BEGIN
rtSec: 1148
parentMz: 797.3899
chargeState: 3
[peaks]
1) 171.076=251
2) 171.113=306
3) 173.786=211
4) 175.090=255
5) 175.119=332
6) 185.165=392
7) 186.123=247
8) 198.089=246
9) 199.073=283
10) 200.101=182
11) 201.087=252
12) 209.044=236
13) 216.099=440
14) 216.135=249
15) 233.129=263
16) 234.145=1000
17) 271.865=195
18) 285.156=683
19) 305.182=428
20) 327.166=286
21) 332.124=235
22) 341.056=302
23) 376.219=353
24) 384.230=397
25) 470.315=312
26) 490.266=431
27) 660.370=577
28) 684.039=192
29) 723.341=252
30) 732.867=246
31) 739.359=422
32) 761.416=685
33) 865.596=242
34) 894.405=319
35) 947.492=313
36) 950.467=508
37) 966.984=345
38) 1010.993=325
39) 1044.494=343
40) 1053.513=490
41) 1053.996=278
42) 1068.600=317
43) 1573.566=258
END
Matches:
* GVQSSEGQHRETFWTGINAASK (probable)
Molecular formula: C102H156N32O35
Precursor error: +2.8 ppm
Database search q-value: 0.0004
Taxon: Nitrospira moscoviensis
Stretches of unproven order: G1-Q3, S4-F13, S21-K22
What each peak is: y_2-H2O at 216.14, y_2 at 234.15, b_3 at 285.16, y_3 at 305.18, y_4 at 376.22, y_5 at 490.27, y_7 at 660.37, y_8 at 761.42, b_16++ at 894.41, y_9 at 947.49, y_19-H2O++ at 1044.49, y_19++ at 1053.51

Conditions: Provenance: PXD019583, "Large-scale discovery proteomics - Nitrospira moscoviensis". Derived from Nitrospira moscoviensis. Sample details: strain: M-1; genome: NZ_CP011801.1; material: cells; medium: NOB mineral salts medium with nitrite; setting: membrane bioreactor, steady state; extract: membrane protein fraction (DDM solubilised). Enzyme: trypsin. Data acquired on Q Exactive.